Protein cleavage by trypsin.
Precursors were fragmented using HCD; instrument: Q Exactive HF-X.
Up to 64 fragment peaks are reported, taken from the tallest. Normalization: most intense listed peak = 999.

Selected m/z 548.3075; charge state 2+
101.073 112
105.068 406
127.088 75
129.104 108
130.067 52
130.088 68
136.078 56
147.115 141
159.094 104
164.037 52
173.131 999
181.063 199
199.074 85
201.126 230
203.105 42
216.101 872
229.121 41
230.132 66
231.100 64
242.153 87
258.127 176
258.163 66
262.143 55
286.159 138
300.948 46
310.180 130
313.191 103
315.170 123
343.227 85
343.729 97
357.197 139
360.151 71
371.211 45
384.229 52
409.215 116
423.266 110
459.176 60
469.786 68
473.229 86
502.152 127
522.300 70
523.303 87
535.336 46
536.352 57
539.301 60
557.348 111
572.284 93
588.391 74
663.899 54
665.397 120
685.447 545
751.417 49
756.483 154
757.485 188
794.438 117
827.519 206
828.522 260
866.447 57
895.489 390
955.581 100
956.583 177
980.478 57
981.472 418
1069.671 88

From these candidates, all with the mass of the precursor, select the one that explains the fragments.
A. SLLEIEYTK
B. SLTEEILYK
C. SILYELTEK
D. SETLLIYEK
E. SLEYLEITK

Final answer: B, SLTEEILYK. The matched b and y ions number 3 for A, 8 for B, 3 for C, 2 for D and 3 for E.

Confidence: 0.99
Assignments:
a2+	173.131
y7+	895.489
b2+	201.126
y1+	147.115
y2+	310.180
y5+	665.397
y6+	794.438
y3+	423.266
y1-H2O+	129.104
internal-LTEE	473.229
y1-NH3+	130.088
prec-H2O++	539.301
y4+	536.352
imm(Y)	136.078
Probably mixed in: SQVWALQAAPTALRK (3+, m/z 547.32): b2+ 216.101, b3+ 315.170, y5+ 588.391, y6+ 685.447, y7+ 756.483, y8+ 827.519, y9+ 955.581